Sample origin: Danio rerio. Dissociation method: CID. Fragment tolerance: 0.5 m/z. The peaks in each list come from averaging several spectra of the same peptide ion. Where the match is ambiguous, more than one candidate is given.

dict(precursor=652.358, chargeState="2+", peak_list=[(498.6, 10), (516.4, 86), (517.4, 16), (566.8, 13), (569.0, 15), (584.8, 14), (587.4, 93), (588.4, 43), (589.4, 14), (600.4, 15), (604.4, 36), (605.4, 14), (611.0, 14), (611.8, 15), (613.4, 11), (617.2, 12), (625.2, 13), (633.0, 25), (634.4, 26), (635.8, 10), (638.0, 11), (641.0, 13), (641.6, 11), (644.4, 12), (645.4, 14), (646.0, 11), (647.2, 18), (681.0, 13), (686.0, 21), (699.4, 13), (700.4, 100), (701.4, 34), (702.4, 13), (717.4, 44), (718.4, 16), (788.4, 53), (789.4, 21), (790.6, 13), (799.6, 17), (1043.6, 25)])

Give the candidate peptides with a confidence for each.
#1 FIDEVIAPIMR	99%

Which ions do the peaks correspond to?
516.4 -> y4; 517.4 -> y4 isotope; 587.4 -> y5; 588.4 -> y5 isotope; 604.4 -> b5; 605.4 -> b5 isotope; 699.4 -> b6-H2O; 700.4 -> y6; 701.4 -> y6 isotope; 717.4 -> b6; 718.4 -> b6 isotope; 788.4 -> b7; 789.4 -> b7 isotope; 799.6 -> y7; 1043.6 -> y9

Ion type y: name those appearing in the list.
y4, y5, y6, y7 and y9.

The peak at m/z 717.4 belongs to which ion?
The m/z 717.4 peak is b6, meaning the first 6 residues (FIDEVI), charge 1+.

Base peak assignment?
Peak at m/z 700.4, assigned y6: the last 6 residues (IAPIMR), charge 1+.